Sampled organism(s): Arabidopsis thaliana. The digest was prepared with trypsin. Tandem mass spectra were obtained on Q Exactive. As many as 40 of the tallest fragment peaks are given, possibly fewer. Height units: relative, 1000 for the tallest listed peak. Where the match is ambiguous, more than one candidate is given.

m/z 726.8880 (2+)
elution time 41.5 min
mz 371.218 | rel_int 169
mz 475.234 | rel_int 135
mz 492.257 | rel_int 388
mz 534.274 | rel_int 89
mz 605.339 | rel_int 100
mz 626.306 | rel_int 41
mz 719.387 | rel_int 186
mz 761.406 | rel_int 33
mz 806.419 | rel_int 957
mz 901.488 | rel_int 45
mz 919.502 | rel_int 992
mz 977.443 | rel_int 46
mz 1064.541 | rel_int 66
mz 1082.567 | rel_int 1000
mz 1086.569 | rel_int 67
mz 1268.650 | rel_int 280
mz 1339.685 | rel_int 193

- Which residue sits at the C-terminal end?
  R (arginine).

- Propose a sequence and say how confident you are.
  IAWYLSNLPGYR
Match confidence: 99%
Could also be: none close

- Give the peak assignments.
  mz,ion
492.257,y(4)
605.339,y(5)
719.387,y(6)
806.419,y(7)
919.502,y(8)
1082.567,y(9)
1268.650,y(10)
1339.685,y(11)
534.274,b(4)
475.234,y(4)-NH3
901.488,y(8)-H2O

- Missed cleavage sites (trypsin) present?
  Missed cleavages: none.

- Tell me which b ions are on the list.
  b4.

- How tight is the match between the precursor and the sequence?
  The theoretical value, m/z 726.8853, yields a relative error of +3.7 ppm.